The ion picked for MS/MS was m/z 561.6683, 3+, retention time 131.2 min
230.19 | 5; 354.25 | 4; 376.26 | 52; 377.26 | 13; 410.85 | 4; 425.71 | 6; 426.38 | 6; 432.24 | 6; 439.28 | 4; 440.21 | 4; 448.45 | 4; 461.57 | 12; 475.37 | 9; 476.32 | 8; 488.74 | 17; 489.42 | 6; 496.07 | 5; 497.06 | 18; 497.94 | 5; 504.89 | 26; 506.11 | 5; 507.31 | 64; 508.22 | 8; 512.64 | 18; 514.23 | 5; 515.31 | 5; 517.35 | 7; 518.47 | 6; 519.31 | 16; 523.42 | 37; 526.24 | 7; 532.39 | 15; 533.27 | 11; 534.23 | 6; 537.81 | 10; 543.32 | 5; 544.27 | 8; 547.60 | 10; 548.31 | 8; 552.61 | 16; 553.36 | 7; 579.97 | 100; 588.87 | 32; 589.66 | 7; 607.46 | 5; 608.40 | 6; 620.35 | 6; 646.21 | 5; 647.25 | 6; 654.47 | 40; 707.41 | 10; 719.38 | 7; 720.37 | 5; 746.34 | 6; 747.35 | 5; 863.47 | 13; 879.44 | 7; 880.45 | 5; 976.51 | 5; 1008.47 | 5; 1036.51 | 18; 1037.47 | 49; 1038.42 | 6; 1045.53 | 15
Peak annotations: 376.26 = y1, 507.31 = y2, 620.35 = y3, 707.41 = y4, 410.85 = y5(2+), 863.47 = b5, 432.24 = b5(2+), 976.51 = b6, 488.74 = b6(2+), 588.87 = b8(2+), 654.47 = b9(2+), 579.97 = b8-H2O(2+), 1045.53 = b7-H2O or y7-NH3, 377.26 = y1 13C, 508.22 = y2 13C
Possible sequences:
1. [TMT6plex]-LYDEIISLMK[TMT6plex], 99%
Calculated mass: 1681.9730 Da | Error: +6.0 ppm | Protein: Lysosomal acid lipase/cholesteryl ester hydrolase (Lipa, Q9Z0M5) | Position in protein: 385-394

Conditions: The sample is from Mus musculus. For digestion, trypsin was used. Note that the data were acquired on LTQ Orbitrap Velos with CID fragmentation. The fragment scans are low resolution (about ±0.5 m/z).